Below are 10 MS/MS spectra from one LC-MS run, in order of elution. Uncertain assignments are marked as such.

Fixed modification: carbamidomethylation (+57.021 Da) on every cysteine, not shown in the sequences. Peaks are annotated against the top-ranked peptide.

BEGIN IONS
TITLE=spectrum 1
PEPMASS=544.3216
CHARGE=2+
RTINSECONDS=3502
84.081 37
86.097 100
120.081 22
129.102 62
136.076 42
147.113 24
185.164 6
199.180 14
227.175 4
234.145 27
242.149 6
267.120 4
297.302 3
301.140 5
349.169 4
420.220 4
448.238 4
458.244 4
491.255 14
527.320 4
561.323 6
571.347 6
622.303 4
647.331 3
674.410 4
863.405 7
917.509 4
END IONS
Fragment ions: {"147.113": "y1+", "234.145": "y2+", "349.169": "y3+", "448.238": "y4+", "561.323": "y5+", "674.410": "y6+", "527.320": "b5+", "129.102": "y1-H2O+", "199.180": "int. LI-CO", "227.175": "int. LI", "84.081": "K-NH3 immonium", "86.097": "L/I immonium"}
Interpretation: GLDKLIVDSK
ID confidence: confident, 99%
Share of listed intensity explained: 68%; Backbone bonds with an ion: 6 of 9; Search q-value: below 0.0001; Source protein: T-complex protein 1 subunit eta (cct-7, Q9TZS5); Precursor neutral mass: 1086.629 Da

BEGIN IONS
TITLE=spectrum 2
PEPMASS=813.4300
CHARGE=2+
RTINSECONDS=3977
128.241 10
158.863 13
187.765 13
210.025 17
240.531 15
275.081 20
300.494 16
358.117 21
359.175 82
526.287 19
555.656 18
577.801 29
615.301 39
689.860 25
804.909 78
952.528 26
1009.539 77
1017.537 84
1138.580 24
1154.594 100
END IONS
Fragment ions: {"1017.537": "y9+", "1154.594": "y10+", "577.801": "y10++", "359.175": "b3+", "689.860": "y12-NH3++", "804.909": "precursor-NH3++"}
Interpretation: MVQLHELNTQGISR
ID confidence: tentative, 60%
Next best: none of these (tentative, 40%)
Precursor neutral mass: 1624.845 Da

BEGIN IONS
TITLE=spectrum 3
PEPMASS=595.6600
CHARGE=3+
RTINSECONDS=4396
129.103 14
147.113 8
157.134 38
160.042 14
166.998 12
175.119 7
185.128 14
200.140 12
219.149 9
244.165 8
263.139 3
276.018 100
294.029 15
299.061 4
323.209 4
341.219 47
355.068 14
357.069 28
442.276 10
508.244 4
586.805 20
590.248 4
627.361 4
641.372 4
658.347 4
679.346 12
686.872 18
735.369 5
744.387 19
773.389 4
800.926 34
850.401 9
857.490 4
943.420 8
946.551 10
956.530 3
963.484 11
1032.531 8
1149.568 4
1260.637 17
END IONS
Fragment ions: {"147.113": "y1+", "244.165": "y2+", "341.219": "y3+", "857.490": "y7+", "686.872": "y11++", "744.387": "y12++", "800.926": "y13++", "185.128": "b2+", "129.103": "y1-H2O+", "323.209": "y3-H2O+", "157.134": "a2+"}
Interpretation: AILDFPRDYPQKPPK
ID confidence: confident, 99%
Share of listed intensity explained: 37%; Backbone bonds with an ion: 7 of 14; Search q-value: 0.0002; Source protein: Probable ubiquitin-conjugating enzyme E2 7 (ubc-7, P34477); Precursor neutral mass: 1783.958 Da

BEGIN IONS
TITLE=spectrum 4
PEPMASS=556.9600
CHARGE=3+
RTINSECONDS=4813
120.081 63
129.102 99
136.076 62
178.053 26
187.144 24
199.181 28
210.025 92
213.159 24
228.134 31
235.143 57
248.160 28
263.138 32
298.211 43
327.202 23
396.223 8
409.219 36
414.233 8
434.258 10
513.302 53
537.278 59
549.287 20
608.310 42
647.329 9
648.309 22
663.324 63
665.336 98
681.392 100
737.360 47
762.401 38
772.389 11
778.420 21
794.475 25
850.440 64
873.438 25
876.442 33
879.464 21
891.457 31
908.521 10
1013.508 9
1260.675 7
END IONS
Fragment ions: {"409.219": "y3+", "537.278": "y4+", "665.336": "y5+", "778.420": "y6+", "879.464": "y7+", "891.457": "b8+", "647.329": "y5-H2O+", "648.309": "y5-NH3+", "873.438": "b8-H2O+", "120.081": "F immonium"}
Interpretation: FKLGESQTLQQFSR
ID confidence: fairly confident, 90%
Share of listed intensity explained: 26%; Backbone bonds with an ion: 5 of 13; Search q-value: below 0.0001; Source protein: Spectrin alpha chain (spc-1, Q21408); Precursor neutral mass: 1667.858 Da

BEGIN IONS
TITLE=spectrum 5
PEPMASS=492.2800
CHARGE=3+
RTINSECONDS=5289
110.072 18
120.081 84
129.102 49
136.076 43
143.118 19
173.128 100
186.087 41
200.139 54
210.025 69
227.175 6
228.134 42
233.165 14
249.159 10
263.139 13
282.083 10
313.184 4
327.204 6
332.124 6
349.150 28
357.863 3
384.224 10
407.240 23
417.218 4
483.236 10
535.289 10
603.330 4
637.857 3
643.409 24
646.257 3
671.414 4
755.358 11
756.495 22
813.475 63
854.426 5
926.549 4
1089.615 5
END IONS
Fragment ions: {"603.330": "y4+", "813.475": "y6+", "407.240": "y6++", "926.549": "y7+", "1089.615": "y8+", "637.857": "y10++", "173.128": "a2+", "349.150": "int. GQY", "136.076": "Y immonium"}
Interpretation: TVGQYIPLWNKR
ID confidence: fairly confident, 90%
Share of listed intensity explained: 33%; Backbone bonds with an ion: 5 of 11; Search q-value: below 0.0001; Source protein: Cytochrome b-c1 complex subunit 10 (ucr-11, Q8MXI1); Precursor neutral mass: 1473.818 Da

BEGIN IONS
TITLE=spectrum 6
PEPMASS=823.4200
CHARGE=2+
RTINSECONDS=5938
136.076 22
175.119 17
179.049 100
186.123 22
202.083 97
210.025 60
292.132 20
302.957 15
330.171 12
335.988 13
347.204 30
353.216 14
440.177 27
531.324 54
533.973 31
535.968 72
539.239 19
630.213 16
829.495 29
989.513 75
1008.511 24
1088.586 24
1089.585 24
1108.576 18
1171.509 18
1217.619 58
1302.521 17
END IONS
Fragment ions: {"175.119": "y1+", "347.204": "y3+", "531.324": "y5+", "829.495": "y8+", "989.513": "y9+", "1088.586": "y10+", "1217.619": "y11+", "202.083": "b2+", "1089.585": "y10+ 13C"}
Interpretation: SNVQEVCNALALTAR
ID confidence: confident, 99%
Share of listed intensity explained: 44%; Backbone bonds with an ion: 8 of 14; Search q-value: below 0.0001; Source protein: Protein phosphatase (CELE_W09D10.4, O18183); Precursor neutral mass: 1644.825 Da

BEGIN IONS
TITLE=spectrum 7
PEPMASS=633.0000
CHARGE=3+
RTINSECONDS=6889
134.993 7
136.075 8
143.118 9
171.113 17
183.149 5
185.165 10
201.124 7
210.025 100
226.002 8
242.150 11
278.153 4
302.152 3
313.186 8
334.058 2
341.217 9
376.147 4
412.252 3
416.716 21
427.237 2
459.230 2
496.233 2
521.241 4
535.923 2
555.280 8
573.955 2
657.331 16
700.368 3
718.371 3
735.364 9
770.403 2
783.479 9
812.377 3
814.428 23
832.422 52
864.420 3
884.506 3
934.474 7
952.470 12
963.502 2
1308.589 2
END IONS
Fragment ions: {"278.153": "y2+", "521.241": "y4+", "735.364": "y6+", "832.422": "y7+", "416.716": "y7++", "718.371": "b6+", "952.470": "b8+", "814.428": "y7-H2O+", "700.368": "b6-H2O+", "934.474": "b8-H2O+", "376.147": "int. PDY", "555.280": "int. PTINE", "136.075": "Y immonium"}
Interpretation: LTKPDYFSLPTINEMK
ID confidence: fairly confident, 90%
Share of listed intensity explained: 39%; Backbone bonds with an ion: 6 of 15; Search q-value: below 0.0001; Source protein: Nuclear pore complex protein Nup98-Nup96 (npp-10, G5EEH9); Precursor neutral mass: 1895.978 Da

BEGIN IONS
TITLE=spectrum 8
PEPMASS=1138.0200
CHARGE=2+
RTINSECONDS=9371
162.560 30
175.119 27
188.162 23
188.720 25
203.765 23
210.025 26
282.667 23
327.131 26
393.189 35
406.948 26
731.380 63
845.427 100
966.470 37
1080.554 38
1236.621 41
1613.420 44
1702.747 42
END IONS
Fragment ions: {"175.119": "y1+", "393.189": "y3+", "731.380": "y6+", "845.427": "y7+", "1236.621": "y10+"}
Interpretation: IDQSEFDGFEYVNPLQMSR
ID confidence: fairly confident, 90%
Share of listed intensity explained: 42%; Backbone bonds with an ion: 5 of 18; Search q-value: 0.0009; Source protein: Protein kinase C-like 3 (pkc-3, Q19266); Precursor neutral mass: 2274.025 Da

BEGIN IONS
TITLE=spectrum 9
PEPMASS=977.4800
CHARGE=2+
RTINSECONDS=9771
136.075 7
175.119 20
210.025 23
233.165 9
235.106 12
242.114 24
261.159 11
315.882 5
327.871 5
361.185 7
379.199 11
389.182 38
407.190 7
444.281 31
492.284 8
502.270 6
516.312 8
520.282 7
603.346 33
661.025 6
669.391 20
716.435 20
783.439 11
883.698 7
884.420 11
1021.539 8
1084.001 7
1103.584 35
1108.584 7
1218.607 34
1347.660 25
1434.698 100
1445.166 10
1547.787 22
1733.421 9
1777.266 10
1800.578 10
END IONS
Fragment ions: {"175.119": "y1+", "516.312": "y4+", "603.346": "y5+", "716.435": "y6+", "1103.584": "y9+", "1218.607": "y10+", "1347.660": "y11+", "1434.698": "y12+", "1547.787": "y13+", "407.190": "b4+", "520.282": "b5+", "242.114": "b3-H2O+", "389.182": "b4-H2O+", "502.270": "b5-H2O+", "379.199": "a4+", "492.284": "a5+", "233.165": "int. FI-CO", "235.106": "int. SF", "261.159": "int. FI"}
Interpretation: ATSFISEDCNLLSELVR
ID confidence: confident, 99%
Share of listed intensity explained: 69%; Backbone bonds with an ion: 9 of 16; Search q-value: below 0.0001; Source protein: ATP-dependent RNA helicase glh-2 (glh-2, Q966L9); Precursor neutral mass: 1952.945 Da

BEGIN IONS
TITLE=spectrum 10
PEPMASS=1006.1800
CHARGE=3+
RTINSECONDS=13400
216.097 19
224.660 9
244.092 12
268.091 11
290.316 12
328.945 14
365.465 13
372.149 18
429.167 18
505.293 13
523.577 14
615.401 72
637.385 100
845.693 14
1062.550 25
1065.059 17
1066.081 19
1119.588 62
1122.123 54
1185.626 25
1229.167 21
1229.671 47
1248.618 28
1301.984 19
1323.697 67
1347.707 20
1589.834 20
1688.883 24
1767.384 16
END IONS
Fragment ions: {"505.293": "y4+", "1062.550": "y9+", "1119.588": "y10+", "1248.618": "y11+", "1347.707": "y12+", "1589.834": "y14+", "1688.883": "y15+", "1065.059": "y19++", "1185.626": "y21++", "1229.167": "y22++", "244.092": "b2+", "372.149": "b3+", "429.167": "b4+", "216.097": "a2+", "1229.671": "y22++ 13C"}
Interpretation: NEQGMSQLDVIIVELVEGSDEILKETK
ID confidence: fairly confident, 90%
Share of listed intensity explained: 46%; Backbone bonds with an ion: 13 of 26; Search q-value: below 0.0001; Source protein: Cytidyltransferase-like domain-containing protein (CELE_Y65B4A.8, Q9BL56); Precursor neutral mass: 3015.518 Da

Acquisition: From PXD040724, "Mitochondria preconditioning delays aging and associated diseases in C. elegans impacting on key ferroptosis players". The sample was prepared from Caenorhabditis elegans. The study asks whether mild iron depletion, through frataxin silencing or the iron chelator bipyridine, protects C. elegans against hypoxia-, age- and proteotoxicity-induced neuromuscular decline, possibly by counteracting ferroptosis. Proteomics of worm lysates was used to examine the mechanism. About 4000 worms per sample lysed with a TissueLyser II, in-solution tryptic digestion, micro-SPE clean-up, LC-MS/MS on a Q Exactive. Sample details: material: whole worms; extract: tryptic digest of worm lysate. Peptides were produced with trypsin as the protease. Recorded on Q Exactive.